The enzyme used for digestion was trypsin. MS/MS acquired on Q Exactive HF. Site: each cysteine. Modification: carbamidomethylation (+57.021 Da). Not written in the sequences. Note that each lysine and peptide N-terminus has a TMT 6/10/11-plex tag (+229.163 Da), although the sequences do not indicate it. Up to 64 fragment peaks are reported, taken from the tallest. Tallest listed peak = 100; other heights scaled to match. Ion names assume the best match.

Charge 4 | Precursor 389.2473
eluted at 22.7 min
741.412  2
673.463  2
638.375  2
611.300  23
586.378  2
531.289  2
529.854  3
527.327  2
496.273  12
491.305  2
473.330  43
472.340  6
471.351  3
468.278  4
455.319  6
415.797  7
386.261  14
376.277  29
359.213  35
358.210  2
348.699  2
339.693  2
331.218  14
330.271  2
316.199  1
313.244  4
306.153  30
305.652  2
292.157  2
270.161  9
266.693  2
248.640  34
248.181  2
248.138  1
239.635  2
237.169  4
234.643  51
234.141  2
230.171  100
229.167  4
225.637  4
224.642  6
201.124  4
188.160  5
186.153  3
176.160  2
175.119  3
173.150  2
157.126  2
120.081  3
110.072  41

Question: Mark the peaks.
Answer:
immonium H 110.072
whole tag 230.171
y_2++ 237.169
b_2-H2O++ 239.635
b_2++ 248.640
b_3++ 306.153
a_1+ 331.218
b_1+ 359.213
y_1+ 376.277
y_3++ 415.797
y_2-H2O+ 455.319
a_2+ 468.278
LK internal 471.351
y_4++ 472.340
y_2+ 473.330
b_2+ 496.273
y_5++ 529.854
DLK internal 586.378
b_3+ 611.300

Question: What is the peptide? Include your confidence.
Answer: EHDLKPK
Confidence: confident
Could also be: -

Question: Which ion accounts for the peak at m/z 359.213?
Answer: The peak at m/z 359.213 is assigned to b_1+, which represents the first residue (E), charge 1+.